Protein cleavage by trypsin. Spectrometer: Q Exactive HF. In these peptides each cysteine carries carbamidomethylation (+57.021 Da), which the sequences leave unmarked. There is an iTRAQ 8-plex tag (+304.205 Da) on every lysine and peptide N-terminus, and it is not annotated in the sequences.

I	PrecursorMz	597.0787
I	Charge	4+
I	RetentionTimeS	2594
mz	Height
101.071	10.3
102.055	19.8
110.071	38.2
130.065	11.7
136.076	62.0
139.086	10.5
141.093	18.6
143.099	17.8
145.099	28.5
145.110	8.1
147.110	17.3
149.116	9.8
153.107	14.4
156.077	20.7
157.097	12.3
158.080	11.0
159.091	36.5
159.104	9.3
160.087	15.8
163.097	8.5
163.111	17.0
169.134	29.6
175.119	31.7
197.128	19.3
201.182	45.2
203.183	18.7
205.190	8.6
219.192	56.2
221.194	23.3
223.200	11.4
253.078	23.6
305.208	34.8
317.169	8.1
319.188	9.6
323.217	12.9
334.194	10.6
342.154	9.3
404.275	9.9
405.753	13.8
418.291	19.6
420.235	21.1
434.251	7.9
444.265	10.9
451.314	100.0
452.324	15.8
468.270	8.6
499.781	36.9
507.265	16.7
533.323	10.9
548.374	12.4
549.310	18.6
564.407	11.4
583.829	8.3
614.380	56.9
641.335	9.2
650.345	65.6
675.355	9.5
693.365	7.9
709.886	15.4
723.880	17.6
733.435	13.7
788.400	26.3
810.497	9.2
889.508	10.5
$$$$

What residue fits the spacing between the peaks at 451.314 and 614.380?
With a residue mass of 163.063, tyrosine (Y) matches the gap of 163.066.

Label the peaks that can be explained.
[(451.314, "y1 +K"), (614.380, "y2 +Y"), (810.497, "y4 +PV"), (405.753, "y4++"), (420.235, "b1 +D"), (533.323, "b2 +I"), (733.435, "b4 +LS"), (499.781, "b6++ +HQ"), (549.310, "b7++ +V"), (650.345, "b9++ +SD"), (723.880, "b10++ +F"), (788.400, "b11++ +E"), (583.829, "b8-H2O++"), (641.335, "b9-H2O++"), (101.071, "immonium Q"), (102.055, "immonium E"), (110.071, "immonium H"), (136.076, "immonium Y")]

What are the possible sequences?
DILSHQVSDFEPVYK - confident, 99%

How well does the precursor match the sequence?
Theoretical m/z = 597.0782, thus error = +0.8 ppm.

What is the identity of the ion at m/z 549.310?
At m/z 549.310: b7++, corresponding to the first 7 residues (DILSHQV), charge 2+.

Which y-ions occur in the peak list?
y1, y2 and y4.

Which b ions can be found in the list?
b1, b2, b4, b6, b7, b9, b10 and b11.